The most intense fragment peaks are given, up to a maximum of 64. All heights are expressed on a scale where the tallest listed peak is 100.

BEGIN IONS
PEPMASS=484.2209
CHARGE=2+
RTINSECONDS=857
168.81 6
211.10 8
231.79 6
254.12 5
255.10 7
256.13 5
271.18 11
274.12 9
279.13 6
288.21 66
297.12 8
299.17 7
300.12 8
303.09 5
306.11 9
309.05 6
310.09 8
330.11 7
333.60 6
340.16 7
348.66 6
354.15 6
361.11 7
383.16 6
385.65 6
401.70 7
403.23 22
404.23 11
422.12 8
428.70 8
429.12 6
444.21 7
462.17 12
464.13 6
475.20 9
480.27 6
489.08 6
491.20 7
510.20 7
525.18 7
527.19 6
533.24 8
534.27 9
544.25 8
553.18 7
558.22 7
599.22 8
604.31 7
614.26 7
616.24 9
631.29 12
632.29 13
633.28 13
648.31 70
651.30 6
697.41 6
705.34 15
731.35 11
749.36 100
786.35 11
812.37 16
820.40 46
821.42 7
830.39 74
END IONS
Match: M[Oxidation]ATNMDIR
Reliability: secure
Calculated monoisotopic mass: 966.4263 Da
Backbone bonds with an ion: 6 of 7
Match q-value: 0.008
Fragment annotation:
  749.36 y6
  648.31 y5
  288.21 y2
  820.40 y7
  403.23 y3
  631.29 y5-NH3
  462.17 int TNMD
  731.35 y6-H2O
  271.18 y2-NH3
  534.27 y4
  616.24 b6-CH4SO
  401.70 y7-H2O^2
  256.13 b3-CH4SO

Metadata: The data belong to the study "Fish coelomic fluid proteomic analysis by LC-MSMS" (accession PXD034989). Proteolysis was carried out with trypsin. MS/MS acquired on timsTOF Pro.